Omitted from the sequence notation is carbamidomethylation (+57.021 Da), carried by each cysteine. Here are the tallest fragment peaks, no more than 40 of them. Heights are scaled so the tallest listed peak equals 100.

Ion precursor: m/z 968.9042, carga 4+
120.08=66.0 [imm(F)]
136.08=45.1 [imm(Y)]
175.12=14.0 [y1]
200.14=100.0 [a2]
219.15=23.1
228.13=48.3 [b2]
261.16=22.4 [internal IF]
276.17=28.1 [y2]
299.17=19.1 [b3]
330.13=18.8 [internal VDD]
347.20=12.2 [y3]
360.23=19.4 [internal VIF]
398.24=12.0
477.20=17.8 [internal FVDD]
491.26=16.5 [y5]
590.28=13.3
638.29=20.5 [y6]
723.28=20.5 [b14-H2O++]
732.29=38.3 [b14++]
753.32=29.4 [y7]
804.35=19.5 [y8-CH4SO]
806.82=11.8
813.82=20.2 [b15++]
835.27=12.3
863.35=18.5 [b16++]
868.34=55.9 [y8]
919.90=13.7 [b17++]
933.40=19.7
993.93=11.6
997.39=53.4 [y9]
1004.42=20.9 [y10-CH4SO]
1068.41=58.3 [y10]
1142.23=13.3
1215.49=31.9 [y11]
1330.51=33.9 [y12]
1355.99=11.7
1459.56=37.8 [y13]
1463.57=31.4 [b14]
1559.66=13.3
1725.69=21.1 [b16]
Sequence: NIADSKN[Deamidated]DN[Deamidated]GTDSEYVIFVDDVEDFAEDDM[Oxidation]GSATR
Match confidence: 0.85
PTMs: deamidation on N7, deamidation on N9 and oxidation on M30 | Elemental formula: C160H238N40O70S | Mass error: -3.5 ppm | Share of listed intensity explained: 87% | Cleavages seen: 18 of 34 | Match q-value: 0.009 | From protein: PEFG-CTERM sorting domain-containing protein (NVIE_013530, A0A060HPV9) | Protein positions: 182-216 | Precursor neutral mass: 3871.588 Da | Order taken from the database: N1-I2, D4-E14, F18-V22, G31-S32

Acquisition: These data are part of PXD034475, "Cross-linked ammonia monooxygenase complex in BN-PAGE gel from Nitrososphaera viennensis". The sample was taken from Nitrososphaera viennensis EN76. The sample: strain: EN76; material: membrane protein complex (ammonia monooxygenase band); treatment: DSSO cross-linking; medium: freshwater medium with ammonium chloride and pyruvate, continuous culture; extract: DDM membrane extract, BN-PAGE band 7. The protein sample was treated with trypsin for digestion. Acquisition details: instrument Q Exactive HF, fragmentation HCD.